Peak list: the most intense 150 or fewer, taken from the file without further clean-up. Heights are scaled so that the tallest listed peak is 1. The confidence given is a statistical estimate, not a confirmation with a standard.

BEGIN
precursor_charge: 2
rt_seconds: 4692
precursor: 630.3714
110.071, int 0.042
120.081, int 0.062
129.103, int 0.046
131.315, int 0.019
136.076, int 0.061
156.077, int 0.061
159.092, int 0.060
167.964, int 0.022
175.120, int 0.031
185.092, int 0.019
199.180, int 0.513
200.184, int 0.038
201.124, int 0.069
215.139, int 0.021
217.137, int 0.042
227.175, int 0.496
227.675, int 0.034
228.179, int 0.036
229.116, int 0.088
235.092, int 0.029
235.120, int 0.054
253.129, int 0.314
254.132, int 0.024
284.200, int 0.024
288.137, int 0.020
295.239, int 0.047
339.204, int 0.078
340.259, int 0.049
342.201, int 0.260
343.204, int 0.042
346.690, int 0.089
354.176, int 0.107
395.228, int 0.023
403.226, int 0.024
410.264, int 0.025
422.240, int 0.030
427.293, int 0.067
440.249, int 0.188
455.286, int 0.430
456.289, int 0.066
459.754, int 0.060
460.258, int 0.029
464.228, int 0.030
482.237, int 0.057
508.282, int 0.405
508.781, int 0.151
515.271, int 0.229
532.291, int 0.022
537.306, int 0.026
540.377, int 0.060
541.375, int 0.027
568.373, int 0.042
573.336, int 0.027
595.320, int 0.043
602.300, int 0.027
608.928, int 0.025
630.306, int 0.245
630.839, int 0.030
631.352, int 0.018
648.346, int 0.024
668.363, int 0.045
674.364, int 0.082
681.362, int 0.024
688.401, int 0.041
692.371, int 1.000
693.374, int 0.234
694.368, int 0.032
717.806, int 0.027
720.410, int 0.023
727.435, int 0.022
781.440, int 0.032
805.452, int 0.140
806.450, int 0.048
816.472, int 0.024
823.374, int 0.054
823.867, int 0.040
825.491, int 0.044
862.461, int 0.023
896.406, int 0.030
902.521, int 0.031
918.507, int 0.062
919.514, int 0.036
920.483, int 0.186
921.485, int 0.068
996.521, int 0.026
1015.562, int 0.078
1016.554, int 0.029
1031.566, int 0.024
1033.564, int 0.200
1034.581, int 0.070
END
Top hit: LLLDIPLQTPH
Estimated confidence: confident
Mods: none
Mass error: -0.2 ppm
Matched intensity: 74%
Backbone bonds with an ion: 9 of 10
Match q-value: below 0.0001
Measured neutral mass: 1258.728 Da
Cleavage: one end was not made by the enzyme
Residues the ladder does not order: none
Identified fragments: immonium H (110.071), y1 (156.077), a2 (199.180), a2 M+1 (200.184), internal LD-CO (201.124), b2 (227.175), b2 M+1 (228.179), internal LD (229.116), y2-H2O (235.120), y2 (253.129), y2 M+1 (254.132), internal PLQ (339.204), b3 (340.259), internal LLD (342.201), internal LLD M+1 (343.204), y6²⁺ (346.690), y3 (354.176), a4 (427.293), internal PLQT (440.249), b4 (455.286), b4 M+1 (456.289), y4-H2O (464.228), y4 (482.237), y9-H2O²⁺ (508.282), y9-H2O²⁺ M+1 (508.781), internal PLQTP (537.306), a5 (540.377), b5 (568.373), y5 (595.320), y6-H2O (674.364), y6 (692.371), y6 M+1 (693.374), y7 (805.452), y7 M+1 (806.450), y8 (920.483), y8 M+1 (921.485), y9-H2O (1015.562), y9 (1033.564)

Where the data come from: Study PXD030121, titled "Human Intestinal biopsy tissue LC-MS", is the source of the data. Derived from Homo sapiens. Experimental condition: material: colon biopsy tissue; clinical group: severe ulcerative colitis; treatment: none (no infliximab history). Enzymatic digestion was performed using trypsin. The instrument was Orbitrap Exploris 480, and the fragmentation method was HCD.